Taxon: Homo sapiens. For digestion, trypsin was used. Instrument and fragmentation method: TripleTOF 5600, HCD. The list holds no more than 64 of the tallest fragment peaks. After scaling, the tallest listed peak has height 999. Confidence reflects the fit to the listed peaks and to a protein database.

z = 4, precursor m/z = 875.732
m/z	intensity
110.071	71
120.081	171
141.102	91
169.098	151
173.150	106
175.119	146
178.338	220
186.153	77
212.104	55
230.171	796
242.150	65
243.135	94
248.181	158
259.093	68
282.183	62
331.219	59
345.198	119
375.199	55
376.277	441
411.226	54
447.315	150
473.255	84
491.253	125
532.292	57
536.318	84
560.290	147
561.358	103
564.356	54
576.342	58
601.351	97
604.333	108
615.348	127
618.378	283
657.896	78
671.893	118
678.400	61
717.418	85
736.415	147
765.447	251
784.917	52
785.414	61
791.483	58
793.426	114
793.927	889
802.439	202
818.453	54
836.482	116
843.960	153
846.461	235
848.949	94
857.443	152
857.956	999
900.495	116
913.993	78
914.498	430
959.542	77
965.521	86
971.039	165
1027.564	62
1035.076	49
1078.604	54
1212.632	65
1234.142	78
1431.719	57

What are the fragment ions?
b12++	857.956
b11++	793.927
whole tag	230.171
y1	376.277
b13++	914.498
y4	618.378
y5	765.447
Imm-F	120.081
b14++	971.039
internal PA	169.098
y2	447.315
b3	560.290
b10++	736.415
b8++	615.348
b1	345.198
b9++	671.893
y6	836.482
y3	561.358
y4-NH3	601.351
b12-H2O++	848.949
internal LE	243.135
internal PA-CO	141.102
y7	965.521
b6++	536.318
b2	473.255
internal QI	242.150
internal PAL	282.183
b11-NH3++	785.414
a3	532.292
internal NP	212.104
internal PALE	411.226
y8	1078.604
b11-H2O++	784.917
b15++	1035.076

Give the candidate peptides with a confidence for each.
1. (+229.16)-DQSPGK(+229.16)GTLEDQIIQANPALEAFGNAK(+229.16) | very high, 99%

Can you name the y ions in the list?
y1, y2, y3, y4, y5, y6, y7 and y8.

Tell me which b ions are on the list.
b1, b2, b3, b6, b8, b9, b10, b11, b12, b13, b14 and b15.

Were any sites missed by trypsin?
1 altogether: after K6.

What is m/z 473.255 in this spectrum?
m/z 473.255 corresponds to b2, i.e. the first 2 residues (DQ), charge 1+.